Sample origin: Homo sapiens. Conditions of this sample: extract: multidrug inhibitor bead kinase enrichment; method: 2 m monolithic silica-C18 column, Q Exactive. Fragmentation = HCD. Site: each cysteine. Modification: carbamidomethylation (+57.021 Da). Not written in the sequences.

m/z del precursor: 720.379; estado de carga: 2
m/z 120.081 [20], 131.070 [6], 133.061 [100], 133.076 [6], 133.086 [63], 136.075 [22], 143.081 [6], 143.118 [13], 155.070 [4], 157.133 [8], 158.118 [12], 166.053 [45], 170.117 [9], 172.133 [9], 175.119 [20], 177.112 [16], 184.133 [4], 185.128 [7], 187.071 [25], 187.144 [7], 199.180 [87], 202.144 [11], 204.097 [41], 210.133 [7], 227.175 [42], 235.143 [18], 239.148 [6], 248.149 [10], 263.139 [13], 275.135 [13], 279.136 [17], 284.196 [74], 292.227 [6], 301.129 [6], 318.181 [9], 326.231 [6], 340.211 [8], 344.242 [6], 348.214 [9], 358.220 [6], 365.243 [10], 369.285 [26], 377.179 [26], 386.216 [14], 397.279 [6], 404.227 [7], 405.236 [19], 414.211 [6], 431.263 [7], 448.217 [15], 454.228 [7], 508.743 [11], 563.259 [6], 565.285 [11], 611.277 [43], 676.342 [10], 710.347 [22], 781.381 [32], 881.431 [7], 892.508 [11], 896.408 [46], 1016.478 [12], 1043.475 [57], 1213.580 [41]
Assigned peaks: 175.119 (y1 +R) | 377.179 (y3 +SD) | 448.217 (y4 +A) | 611.277 (y5 +Y) | 710.347 (y6 +V) | 781.381 (y7 +A) | 896.408 (y8 +D) | 1043.475 (y9 +F) | 1213.580 (y11 +GL) | 227.175 (b2 +LL) | 284.196 (b3 +G) | 397.279 (b4 +L) | 199.180 (a2) | 369.285 (a4) | 187.071 (int(DA)) | 235.143 (int(VY-CO)) | 263.139 (int(VY)) | 318.181 (int(GLF)) | 431.263 (int(LGLF)) | 120.081 (Imm-F) | 136.075 (Imm-Y)
Match: LLGLFDAVYASDR (high)
Chemical formula: C66H102N16O20 | Share of listed intensity explained: 52% | Protein match: Enoyl-CoA delta isomerase 2 (ECI2, O75521) | Location: 253-265 | Taxon: Homo sapiens